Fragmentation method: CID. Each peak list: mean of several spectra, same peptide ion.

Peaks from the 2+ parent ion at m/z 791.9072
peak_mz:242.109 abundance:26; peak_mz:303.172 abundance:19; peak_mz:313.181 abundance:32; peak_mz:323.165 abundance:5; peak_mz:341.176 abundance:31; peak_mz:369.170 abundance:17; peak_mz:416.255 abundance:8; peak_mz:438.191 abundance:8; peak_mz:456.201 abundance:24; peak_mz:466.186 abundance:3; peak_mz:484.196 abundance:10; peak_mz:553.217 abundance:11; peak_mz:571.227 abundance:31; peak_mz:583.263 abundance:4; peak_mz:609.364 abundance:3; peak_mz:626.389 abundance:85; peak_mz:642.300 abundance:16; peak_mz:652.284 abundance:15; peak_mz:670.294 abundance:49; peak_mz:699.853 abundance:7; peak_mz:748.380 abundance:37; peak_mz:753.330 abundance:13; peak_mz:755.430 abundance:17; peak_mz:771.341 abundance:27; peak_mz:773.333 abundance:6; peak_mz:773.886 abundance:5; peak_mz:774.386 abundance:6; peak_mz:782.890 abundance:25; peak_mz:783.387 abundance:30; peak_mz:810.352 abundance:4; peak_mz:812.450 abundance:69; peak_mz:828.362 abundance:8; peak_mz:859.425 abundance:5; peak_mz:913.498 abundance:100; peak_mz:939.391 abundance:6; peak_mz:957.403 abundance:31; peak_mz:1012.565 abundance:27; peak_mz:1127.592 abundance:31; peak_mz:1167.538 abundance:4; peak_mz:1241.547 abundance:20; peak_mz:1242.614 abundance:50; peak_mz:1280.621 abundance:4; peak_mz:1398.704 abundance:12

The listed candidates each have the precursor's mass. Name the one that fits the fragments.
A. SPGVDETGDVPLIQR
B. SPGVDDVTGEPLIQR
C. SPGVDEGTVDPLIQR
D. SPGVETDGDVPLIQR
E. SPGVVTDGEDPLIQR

It's B: SPGVDDVTGEPLIQR.

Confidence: firm
Ion assignments:
ion	m/z
y8	913.498
y5	626.389
y7	812.450
y11	1242.614
b7	670.294
y14++	748.380
a4	313.181
b10	957.403
b6	571.227
y10	1127.592
b4	341.176
parent-NH3++	783.387
y9	1012.565
b8	771.341
b3	242.109
parent-H2O++	782.890
b5	456.201
y2	303.172
internal PGVD	369.170
y6	755.430
a7	642.300
b7-H2O	652.284
b8-H2O	753.330
y13	1398.704
b6-H2O	553.217
internal PGVDD	484.196
y3	416.255
b5-H2O	438.191
b9	828.362
y13++	699.853
b10-H2O	939.391
b4-H2O	323.165
internal PGVDDV	583.263
b13	1280.621
b9-H2O	810.352
b12	1167.538
y5-NH3	609.364